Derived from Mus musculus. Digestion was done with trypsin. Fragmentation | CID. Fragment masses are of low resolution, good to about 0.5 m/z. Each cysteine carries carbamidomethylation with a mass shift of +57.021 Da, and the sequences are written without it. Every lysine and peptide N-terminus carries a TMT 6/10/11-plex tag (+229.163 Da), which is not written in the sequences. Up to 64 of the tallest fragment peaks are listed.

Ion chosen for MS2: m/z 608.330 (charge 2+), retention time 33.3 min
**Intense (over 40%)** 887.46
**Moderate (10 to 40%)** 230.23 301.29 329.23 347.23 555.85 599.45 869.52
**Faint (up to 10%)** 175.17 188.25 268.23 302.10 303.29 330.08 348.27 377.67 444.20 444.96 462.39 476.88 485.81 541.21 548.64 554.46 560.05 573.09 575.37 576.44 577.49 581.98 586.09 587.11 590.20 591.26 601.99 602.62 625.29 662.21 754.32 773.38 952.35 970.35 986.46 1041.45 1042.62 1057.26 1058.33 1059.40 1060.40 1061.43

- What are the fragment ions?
  y1+ (175.17), y3+ (347.23), y4+ (462.39), y8+ (887.46), b1+ (329.23), b3+ (554.46), b4+ (625.29), b5+ (754.32), b6+ (869.52), b7+ (970.35), b8+ (1041.45), a1+ (301.29), precursor-H2O++ (599.45), b8+ M+1 (1042.62)

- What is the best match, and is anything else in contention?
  {"VPQAEDTAR": "99%"}

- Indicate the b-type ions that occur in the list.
  b1, b3, b4, b5, b6, b7 and b8.

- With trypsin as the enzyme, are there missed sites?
  There are none.